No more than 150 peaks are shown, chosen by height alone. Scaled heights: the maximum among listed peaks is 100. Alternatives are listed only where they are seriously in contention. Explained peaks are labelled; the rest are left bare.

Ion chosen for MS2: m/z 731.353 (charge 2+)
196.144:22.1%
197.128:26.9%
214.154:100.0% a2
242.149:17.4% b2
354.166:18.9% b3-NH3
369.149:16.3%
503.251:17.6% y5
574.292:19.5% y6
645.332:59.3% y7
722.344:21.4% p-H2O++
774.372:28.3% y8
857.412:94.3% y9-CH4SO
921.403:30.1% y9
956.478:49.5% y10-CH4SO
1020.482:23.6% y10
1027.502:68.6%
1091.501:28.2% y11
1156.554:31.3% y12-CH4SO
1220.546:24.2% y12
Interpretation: QIEAVM(ox)EAAAEAGR
Assignment confidence: 99%
Backbone bonds with an ion: 8 of 13 | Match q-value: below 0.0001 | Order not fixed by the main ion series: Q1-I2, A10-R14

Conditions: Derived from Chlamydomonas reinhardtii. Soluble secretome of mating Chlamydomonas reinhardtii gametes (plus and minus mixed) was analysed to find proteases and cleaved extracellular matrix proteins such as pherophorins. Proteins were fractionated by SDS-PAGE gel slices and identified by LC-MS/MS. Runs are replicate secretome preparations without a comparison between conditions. Experimental condition: material: soluble secretome of mating gametes; extract: SDS-PAGE gel slice, tryptic digest. Protease used: trypsin. MS/MS acquired on Orbitrap Fusion.